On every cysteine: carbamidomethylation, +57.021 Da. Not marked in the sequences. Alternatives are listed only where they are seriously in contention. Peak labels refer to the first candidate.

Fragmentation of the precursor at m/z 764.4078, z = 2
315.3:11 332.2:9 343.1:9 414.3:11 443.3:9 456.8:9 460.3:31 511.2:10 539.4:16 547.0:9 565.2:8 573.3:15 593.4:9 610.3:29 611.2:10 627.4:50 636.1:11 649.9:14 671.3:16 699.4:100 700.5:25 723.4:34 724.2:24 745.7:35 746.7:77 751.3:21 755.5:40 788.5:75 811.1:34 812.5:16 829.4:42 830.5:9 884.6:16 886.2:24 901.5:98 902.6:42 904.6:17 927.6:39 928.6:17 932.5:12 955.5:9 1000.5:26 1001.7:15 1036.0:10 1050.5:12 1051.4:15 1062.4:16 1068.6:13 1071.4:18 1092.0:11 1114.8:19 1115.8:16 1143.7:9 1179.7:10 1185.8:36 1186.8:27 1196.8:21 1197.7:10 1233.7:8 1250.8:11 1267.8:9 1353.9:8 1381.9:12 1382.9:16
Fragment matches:
mz,ion
315.3,a3 or y3-NH3
332.2,y3
343.1,b3
414.3,b4
443.3,y4-NH3
460.3,y4
511.2,b5-NH3
573.3,y5
593.4,y11++
610.3,b6-NH3
611.2,b6-NH3 isotope
627.4,b6
723.4,b7-NH3
755.5,parent-H2O++
788.5,y7
884.6,y8-NH3
901.5,y8
902.6,y8 isotope
955.5,b9
1000.5,y9
1001.7,y9 isotope
1050.5,b10-H2O
1068.6,b10
1114.8,y10
1115.8,y10 isotope
1179.7,b11-NH3
1185.8,y11
1186.8,y11 isotope
1196.8,b11
1197.7,b11 isotope
1267.8,b12
1381.9,b13
Suggested sequence: DNIANVINTIQANK [confident]
Monoisotopic mass: 1526.8053 Da | Explained intensity: 52% | Source protein: Uncharacterized protein (D5086_008648, A0ACC4CGN7) | Location: 384-397 | Neutral mass: 1526.801 Da

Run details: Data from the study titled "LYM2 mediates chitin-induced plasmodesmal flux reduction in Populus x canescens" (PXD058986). The sample was obtained from Populus tremula x Populus alba. Sample details: strain: INRA 717-1B4; material: leaf; extract: chitin bead affinity pull-down, SDS-PAGE gel slice in-gel tryptic digest. Enzyme used for proteolysis: trypsin. Instrument: LTQ Orbitrap Velos. Fragments were measured at unit resolution, so match them within 0.5 m/z.